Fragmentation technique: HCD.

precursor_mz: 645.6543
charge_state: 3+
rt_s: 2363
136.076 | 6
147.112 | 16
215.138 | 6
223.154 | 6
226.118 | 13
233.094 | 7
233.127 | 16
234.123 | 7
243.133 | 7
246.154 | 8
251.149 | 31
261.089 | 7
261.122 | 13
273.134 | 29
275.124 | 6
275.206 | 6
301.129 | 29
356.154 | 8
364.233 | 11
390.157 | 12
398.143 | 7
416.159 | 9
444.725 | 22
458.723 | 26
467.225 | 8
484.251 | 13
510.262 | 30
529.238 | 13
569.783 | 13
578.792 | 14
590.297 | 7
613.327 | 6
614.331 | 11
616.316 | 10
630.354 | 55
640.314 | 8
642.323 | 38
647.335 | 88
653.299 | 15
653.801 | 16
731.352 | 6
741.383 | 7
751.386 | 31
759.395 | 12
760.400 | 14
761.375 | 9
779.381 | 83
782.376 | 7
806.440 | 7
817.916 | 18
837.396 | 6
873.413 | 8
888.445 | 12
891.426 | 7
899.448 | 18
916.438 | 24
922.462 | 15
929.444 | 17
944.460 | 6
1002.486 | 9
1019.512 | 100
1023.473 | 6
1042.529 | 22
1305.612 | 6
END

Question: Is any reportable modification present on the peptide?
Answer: No modification to report.

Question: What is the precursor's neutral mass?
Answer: That works out to 1933.941 Da: (m/z − 1.00728) × 3.

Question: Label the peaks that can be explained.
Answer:
m/z 136.076: imm. Y
m/z 147.112: y1
m/z 223.154: internal LH-CO
m/z 233.127: internal PY-CO
m/z 251.149: internal LH
m/z 261.122: internal PY
m/z 273.134: a2
m/z 275.124: internal HH
m/z 275.206: y2
m/z 301.129: b2
m/z 356.154: internal PSGN
m/z 364.233: internal LLH
m/z 398.143: b3-H2O
m/z 416.159: b3
m/z 458.723: b7++
m/z 484.251: internal PSGNK
m/z 510.262: y9++
m/z 529.238: b4
m/z 569.783: y10-H2O++
m/z 578.792: y10++
m/z 613.327: y6-NH3
m/z 614.331: a5
m/z 630.354: y6
m/z 642.323: b5
m/z 653.299: b10++
m/z 653.801: b10++ 13C
m/z 741.383: y7-H2O
m/z 751.386: a6
m/z 759.395: y7
m/z 760.400: y13++
m/z 761.375: b6-H2O
m/z 779.381: b6
m/z 817.916: y14++
m/z 888.445: a7
m/z 899.448: y15++
m/z 916.438: b7
m/z 922.462: y8
m/z 1002.486: y9-NH3
m/z 1019.512: y9
m/z 1305.612: b10

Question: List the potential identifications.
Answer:
  HYDLLHHPYEPSGNKK | 99%

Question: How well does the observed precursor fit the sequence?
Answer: The m/z calculates to 645.6551, so the error is -1.3 ppm.

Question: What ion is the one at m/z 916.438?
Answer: You are looking at b7 at m/z 916.438, which corresponds to the first 7 residues (HYDLLHH), charge 1+.